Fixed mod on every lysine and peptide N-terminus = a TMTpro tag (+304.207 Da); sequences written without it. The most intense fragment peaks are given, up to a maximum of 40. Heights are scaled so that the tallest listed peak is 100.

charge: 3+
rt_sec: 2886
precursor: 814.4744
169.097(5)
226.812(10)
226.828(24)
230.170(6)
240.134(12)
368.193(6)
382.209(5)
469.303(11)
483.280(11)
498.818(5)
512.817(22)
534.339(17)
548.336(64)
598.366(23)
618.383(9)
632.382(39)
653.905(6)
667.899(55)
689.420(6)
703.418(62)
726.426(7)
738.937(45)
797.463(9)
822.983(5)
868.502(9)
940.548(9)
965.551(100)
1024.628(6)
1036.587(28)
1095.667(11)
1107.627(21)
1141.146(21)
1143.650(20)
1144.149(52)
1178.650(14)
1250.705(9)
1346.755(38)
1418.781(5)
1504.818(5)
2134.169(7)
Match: AKESAPAAAAPAAQPALAAR
Estimated confidence: 99%
Modified residues: only the fixed ones | Precursor mass error: -1.4 ppm | Matched intensity: 73% | Bonds covered: 11 of 19 | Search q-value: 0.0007 | Measured neutral mass: 2440.401 Da | Residues whose order the peaks leave open: A1-E3, P6-A7, P15-R20
Assigned peaks: {"965.551": "y10", "548.336": "b5++", "703.418": "b9++", "667.899": "b8++", "738.937": "b10++", "632.382": "b7++", "1346.755": "y15", "1036.587": "y11", "598.366": "y6", "512.817": "b4++", "1107.627": "y12", "240.134": "int(APA)", "1095.667": "b5", "483.280": "y10++", "469.303": "b3++", "797.463": "y8", "868.502": "y9", "726.426": "y7", "368.193": "int(PAAQ)", "1024.628": "b4", "382.209": "int(PAAAA)", "822.983": "b12++", "1504.818": "y17", "169.097": "int(AP)"}

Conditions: Enzymatic digestion was performed using trypsin. These spectra were measured on Orbitrap Fusion Lumos.